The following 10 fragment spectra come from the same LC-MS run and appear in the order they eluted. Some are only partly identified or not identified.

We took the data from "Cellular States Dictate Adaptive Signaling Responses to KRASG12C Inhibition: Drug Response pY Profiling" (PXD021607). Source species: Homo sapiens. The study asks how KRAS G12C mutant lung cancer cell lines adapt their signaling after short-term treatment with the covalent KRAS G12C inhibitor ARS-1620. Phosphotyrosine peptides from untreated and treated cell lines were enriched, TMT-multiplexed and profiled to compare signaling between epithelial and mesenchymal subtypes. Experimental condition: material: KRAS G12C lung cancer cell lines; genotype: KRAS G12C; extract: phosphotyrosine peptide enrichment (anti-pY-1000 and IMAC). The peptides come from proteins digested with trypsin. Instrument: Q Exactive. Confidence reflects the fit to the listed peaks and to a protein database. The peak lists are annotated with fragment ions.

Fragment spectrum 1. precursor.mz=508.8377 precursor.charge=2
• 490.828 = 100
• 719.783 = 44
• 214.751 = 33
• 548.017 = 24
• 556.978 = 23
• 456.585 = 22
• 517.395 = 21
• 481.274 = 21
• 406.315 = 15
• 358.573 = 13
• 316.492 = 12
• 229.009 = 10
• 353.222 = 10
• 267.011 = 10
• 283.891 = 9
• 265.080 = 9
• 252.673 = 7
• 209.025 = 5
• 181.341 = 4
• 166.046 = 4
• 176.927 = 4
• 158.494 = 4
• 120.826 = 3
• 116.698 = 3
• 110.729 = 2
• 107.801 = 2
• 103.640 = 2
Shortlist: not identified
Measured neutral mass: 1015.661 Da

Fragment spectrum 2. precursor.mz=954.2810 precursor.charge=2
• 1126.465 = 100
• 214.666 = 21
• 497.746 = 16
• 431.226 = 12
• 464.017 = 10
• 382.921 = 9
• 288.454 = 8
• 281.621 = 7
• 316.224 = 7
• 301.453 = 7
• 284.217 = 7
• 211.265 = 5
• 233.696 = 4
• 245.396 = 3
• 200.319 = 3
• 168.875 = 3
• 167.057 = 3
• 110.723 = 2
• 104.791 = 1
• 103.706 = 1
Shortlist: unidentified
Measured neutral mass: 1906.547 Da

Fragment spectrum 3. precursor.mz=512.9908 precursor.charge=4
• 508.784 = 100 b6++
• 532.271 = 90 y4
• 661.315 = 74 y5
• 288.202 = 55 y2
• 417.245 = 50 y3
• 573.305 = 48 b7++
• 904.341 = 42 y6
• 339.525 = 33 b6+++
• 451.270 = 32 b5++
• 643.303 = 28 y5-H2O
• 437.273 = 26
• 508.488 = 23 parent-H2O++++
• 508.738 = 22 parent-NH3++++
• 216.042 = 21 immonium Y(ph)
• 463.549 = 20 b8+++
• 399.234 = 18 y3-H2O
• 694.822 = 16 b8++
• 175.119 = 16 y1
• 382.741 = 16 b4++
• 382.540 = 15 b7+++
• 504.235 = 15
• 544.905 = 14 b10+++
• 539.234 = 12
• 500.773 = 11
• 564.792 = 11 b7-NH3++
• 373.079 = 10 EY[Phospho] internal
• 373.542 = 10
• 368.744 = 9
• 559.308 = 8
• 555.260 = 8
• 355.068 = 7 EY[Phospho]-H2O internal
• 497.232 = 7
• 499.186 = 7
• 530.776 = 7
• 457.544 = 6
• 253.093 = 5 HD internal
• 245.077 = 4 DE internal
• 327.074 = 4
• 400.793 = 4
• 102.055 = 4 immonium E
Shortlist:
  [TMT6plex]-LRQHHDEY[Phospho]EDEIR: 98%
Calculated monoisotopic mass: 2047.9316 Da
Protein match: Carboxypeptidase D (CPD, O75976)
Measured neutral mass: 2047.934 Da

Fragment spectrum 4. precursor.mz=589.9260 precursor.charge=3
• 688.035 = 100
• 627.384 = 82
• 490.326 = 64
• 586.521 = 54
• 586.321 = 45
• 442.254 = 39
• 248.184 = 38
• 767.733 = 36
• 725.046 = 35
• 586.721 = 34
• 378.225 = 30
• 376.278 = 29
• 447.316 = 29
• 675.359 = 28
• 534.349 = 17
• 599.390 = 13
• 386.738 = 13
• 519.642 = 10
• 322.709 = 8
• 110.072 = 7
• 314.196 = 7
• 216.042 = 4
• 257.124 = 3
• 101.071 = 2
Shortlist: unknown
Measured neutral mass: 1766.756 Da

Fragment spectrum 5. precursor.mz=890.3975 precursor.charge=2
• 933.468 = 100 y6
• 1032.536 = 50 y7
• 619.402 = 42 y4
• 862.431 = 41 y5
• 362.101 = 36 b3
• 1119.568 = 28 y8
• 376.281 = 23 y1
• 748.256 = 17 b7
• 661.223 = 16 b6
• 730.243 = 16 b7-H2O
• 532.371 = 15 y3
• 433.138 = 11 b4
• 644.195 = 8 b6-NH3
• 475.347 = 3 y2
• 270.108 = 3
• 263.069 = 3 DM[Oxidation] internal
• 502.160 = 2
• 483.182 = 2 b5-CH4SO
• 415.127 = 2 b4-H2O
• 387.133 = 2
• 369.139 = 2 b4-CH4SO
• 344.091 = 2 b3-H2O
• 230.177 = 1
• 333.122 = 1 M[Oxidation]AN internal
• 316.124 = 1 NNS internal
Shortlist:
  [Acetyl]-GDM[Oxidation]ANNSVAY[Phospho]SGVK[TMT6plex]: 99%
Calculated monoisotopic mass: 1778.7749 Da
Protein match: Plasma membrane calcium-transporting ATPase 1 (ATP2B1, P20020)
Measured neutral mass: 1778.780 Da

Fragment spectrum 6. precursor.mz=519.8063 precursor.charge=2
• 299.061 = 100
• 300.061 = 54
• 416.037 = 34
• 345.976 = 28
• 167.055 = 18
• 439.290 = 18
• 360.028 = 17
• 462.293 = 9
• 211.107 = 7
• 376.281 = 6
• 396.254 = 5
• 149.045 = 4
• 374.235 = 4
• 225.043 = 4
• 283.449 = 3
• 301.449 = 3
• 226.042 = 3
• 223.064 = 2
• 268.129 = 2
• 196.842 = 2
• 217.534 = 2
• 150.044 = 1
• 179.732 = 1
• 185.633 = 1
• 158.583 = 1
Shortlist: no peptide assigned
Measured neutral mass: 1037.598 Da

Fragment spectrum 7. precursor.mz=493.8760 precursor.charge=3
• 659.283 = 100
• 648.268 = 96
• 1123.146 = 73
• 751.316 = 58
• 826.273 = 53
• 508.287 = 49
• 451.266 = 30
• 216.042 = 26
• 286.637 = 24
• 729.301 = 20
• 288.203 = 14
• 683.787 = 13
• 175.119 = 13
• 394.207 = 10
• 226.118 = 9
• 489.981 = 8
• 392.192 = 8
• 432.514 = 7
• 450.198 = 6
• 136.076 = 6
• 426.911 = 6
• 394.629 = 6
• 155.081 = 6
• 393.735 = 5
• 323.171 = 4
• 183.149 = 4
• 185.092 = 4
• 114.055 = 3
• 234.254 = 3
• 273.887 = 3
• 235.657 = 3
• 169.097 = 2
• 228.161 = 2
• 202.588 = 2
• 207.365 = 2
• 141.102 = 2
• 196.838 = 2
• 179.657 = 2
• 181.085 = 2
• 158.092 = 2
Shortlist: unidentified
Measured neutral mass: 1478.606 Da

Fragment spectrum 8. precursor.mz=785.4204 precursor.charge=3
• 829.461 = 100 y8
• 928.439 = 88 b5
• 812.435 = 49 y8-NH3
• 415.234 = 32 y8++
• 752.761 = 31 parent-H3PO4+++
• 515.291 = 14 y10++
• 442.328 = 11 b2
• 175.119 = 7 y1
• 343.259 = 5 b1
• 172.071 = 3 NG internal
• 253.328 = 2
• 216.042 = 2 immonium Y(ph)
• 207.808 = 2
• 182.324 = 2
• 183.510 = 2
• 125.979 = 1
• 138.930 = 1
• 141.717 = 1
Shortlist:
  [TMT6plex]-LVY[Phospho]ENINGLSIPSASGVRR: 90%
Calculated monoisotopic mass: 2353.2358 Da
Protein match: Fibroblast growth factor receptor substrate 2 (FRS2, Q8WU20)
Measured neutral mass: 2353.239 Da

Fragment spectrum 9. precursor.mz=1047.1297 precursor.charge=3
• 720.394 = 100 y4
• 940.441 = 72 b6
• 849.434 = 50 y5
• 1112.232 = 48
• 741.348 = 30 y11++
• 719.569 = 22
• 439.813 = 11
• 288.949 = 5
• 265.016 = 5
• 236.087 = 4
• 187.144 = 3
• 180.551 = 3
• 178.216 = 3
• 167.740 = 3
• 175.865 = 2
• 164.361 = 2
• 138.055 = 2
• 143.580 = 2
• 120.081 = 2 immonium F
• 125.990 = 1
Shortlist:
  [TMT6plex]-M[Oxidation]QAYSNPGY[Phospho]SSFPS[Phospho]PTGLEPSC[Carbamidomethyl]K[TMT6plex]: 35%
  [TMT6plex]-M[Oxidation]QAYSNPGY[Phospho]SSFPSPT[Phospho]GLEPSC[Carbamidomethyl]K[TMT6plex]: 10%
  [TMT6plex]-M[Oxidation]QAYSNPGYS[Phospho]SFPS[Phospho]PTGLEPSC[Carbamidomethyl]K[TMT6plex]: 5%
Measured neutral mass: 3138.367 Da

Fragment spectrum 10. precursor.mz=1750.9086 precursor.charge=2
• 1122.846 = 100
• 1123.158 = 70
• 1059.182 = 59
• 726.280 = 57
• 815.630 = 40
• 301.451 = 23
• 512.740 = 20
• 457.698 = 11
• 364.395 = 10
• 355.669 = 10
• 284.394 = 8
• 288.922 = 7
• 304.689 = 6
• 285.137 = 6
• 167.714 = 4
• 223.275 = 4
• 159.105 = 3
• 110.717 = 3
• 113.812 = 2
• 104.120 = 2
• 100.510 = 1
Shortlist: unidentified
Measured neutral mass: 3499.803 Da